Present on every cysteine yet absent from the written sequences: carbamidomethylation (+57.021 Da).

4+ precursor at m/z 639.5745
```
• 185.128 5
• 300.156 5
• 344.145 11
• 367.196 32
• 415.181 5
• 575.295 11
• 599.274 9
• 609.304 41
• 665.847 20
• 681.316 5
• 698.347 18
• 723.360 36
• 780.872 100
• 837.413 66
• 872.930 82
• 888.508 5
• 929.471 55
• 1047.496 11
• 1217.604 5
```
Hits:
1) GLNGADAVLALDDIAVSNRDAHYGK (0.90)
PTMs: none
Formula: C109H175N33O38
Assignments:
- 780.872: y14(2+)
- 872.930: y16(2+)
- 837.413: y15(2+)
- 929.471: y17(2+)
- 609.304: y11(2+)
- 723.360: y13(2+)
- 367.196: y3
- 665.847: y12(2+)
- 698.347: b8
- 1047.496: y9
- 344.145: internal LDD
- 575.295: y5
- 599.274: b7
- 681.316: b8-NH3
- 415.181: internal ALDD
- 1217.604: y11
- 185.128: internal LA
- 300.156: internal ALD

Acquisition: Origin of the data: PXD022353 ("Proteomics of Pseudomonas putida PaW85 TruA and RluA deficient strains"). Sample from Pseudomonas putida KT2440. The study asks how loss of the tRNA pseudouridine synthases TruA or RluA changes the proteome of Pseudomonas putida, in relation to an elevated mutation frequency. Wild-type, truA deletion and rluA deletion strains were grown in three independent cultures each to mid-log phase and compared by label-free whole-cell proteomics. Conditions of this sample: strain: PaW85 (KT2440 isogenic); material: whole cells; genotype: rluA deletion; medium: M9 glucose + casamino acids; time: mid-log phase. Protease: trypsin. Measured on LTQ Orbitrap XL.